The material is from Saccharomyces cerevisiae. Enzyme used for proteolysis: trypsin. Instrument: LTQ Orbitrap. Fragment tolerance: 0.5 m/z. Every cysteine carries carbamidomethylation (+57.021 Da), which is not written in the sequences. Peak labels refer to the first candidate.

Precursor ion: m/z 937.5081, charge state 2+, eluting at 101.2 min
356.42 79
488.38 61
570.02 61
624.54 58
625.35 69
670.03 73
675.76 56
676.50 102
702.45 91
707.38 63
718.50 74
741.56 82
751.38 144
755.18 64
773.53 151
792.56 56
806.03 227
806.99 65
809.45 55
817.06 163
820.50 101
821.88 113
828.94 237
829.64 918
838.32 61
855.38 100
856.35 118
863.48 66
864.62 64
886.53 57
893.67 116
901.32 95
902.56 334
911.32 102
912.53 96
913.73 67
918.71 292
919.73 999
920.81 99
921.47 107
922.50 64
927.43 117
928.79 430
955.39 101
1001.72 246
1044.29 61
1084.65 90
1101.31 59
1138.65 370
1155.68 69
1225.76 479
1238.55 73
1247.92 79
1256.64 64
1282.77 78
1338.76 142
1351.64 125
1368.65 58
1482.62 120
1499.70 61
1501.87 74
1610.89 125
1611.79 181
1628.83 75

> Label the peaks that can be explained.
y4 488.38, y6 +TI 702.45, y7 +A 773.53, y8 +E 902.56, y9 +V 1001.72, y10 +H 1138.65, y10^2 570.02, y11 +S 1225.76, y12 +L 1338.76, y12^2 670.03, y13 +Y 1501.87, y13^2 751.38, y14^2 +M 817.06, b13 1499.70, b14 +E 1628.83, b6-H2O 718.50, b7-H2O 855.38, b7-NH3 856.35, b9-NH3 1084.65, b10-NH3 1155.68, b11-NH3 1256.64, b12-H2O 1368.65, b14-H2O 1610.89, b14-NH3 1611.79, precursor-H2O^2 928.79

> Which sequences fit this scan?
QLMYLSHVEATILEVK
Estimated confidence: 99%